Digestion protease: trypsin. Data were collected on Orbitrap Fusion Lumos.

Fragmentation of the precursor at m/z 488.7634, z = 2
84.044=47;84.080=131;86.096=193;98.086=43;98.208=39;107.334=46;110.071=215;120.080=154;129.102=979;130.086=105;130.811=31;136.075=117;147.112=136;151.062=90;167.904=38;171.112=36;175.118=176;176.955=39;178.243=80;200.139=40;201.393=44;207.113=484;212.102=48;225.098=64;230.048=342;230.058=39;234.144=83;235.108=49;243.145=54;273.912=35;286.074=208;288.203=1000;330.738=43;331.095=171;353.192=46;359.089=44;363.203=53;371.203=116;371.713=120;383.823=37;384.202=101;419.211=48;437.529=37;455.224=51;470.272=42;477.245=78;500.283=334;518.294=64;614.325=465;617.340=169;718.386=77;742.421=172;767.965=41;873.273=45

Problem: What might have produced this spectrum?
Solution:
- SFKNPDIR - 98%

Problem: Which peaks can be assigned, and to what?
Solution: imm K-NH3 at 84.080, imm L/I at 86.096, imm F at 120.080, y1 at 175.118, a2 at 207.113, int(NP) at 212.102, b2 at 235.108, int(KN) at 243.145, y2 at 288.203, b3 at 363.203, y6++ at 371.713, int(KNPD) at 455.224, b4 at 477.245, y4 at 500.283, y5 at 614.325, y6 at 742.421